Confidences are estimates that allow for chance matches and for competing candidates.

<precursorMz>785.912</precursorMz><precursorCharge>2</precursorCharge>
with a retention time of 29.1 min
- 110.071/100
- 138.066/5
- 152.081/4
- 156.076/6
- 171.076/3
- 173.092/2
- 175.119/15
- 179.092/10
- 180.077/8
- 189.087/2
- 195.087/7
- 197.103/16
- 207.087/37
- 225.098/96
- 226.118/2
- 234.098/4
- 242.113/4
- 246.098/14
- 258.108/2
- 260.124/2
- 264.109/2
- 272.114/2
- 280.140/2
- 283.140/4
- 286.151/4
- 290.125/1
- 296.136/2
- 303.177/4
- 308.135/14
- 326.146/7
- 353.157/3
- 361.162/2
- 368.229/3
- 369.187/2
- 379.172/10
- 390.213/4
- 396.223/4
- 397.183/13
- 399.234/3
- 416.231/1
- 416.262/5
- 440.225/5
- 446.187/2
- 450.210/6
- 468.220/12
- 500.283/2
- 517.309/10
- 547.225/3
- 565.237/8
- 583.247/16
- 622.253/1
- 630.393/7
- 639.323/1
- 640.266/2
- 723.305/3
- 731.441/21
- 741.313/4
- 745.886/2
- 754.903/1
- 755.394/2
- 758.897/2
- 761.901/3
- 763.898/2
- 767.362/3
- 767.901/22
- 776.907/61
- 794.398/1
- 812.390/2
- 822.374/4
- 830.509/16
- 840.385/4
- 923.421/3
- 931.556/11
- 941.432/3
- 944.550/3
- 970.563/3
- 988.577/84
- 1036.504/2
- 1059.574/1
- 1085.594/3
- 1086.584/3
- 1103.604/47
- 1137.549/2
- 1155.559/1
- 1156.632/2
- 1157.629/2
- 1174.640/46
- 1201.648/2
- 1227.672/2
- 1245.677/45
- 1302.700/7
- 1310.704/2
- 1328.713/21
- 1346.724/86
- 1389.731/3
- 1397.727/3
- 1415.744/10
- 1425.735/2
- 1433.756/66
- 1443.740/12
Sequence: HSTAADGTVTLTLQR
Assignment confidence: almost certain, 99%
Mods: none | Elemental formula: C65H111N21O24 | Calculated monoisotopic mass: 1569.8111 Da | Explained intensity: 85% | Backbone bonds with an ion: 14 of 14 | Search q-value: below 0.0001 | Protein: Uncharacterized protein (CUB97_08005, A0A2D3M5J7) | Protein's organism: Prevotella intermedia
Peaks accounted for: 110.071 H immonium; 171.076 internal ST-H2O; 173.092 internal TA; 175.119 y1; 189.087 internal ST; 197.103 a2; 207.087 b2-H2O; 225.098 b2; 242.113 internal STA-H2O; 258.108 internal AAD; 260.124 internal STA; 286.151 y2-NH3; 303.177 y2; 308.135 b3-H2O; 326.146 b3; 369.187 a4; 379.172 b4-H2O; 397.183 b4; 399.234 y3-NH3; 416.262 y3; 440.225 a5; 450.210 b5-H2O; 468.220 b5; 500.283 y4-NH3; 517.309 y4; 565.237 b6-H2O; 583.247 b6; 622.253 b7-H2O; 630.393 y5; 640.266 b7; 723.305 b8-H2O; 731.441 y6; 741.313 b8; 776.907 prec-H2O^2; 812.390 a9; 822.374 b9-H2O; 830.509 y7; 840.385 b9; 923.421 b10-H2O; 931.556 y8; 941.432 b10; 970.563 y9-H2O; 988.577 y9; 1036.504 b11-H2O; 1085.594 y10-H2O; 1086.584 y10-NH3; 1103.604 y10; 1137.549 b12-H2O; 1155.559 b12; 1156.632 y11-H2O; 1157.629 y11-H2O 13C; 1174.640 y11; 1227.672 y12-H2O; 1245.677 y12; 1328.713 y13-H2O; 1346.724 y13; 1415.744 y14-H2O; 1433.756 y14

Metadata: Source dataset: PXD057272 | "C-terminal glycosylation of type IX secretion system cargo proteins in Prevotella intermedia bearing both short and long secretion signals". Organism(s): Prevotella intermedia ATCC 25611 = DSM 20706. Recorded for this sample: strain: ATCC 25611; medium: brain-heart infusion and tryptic soy broth with hemin, vitamin K and cysteine; time: 24 h growth. Protease for the digest: trypsin. The spectra were recorded on Orbitrap Fusion Lumos.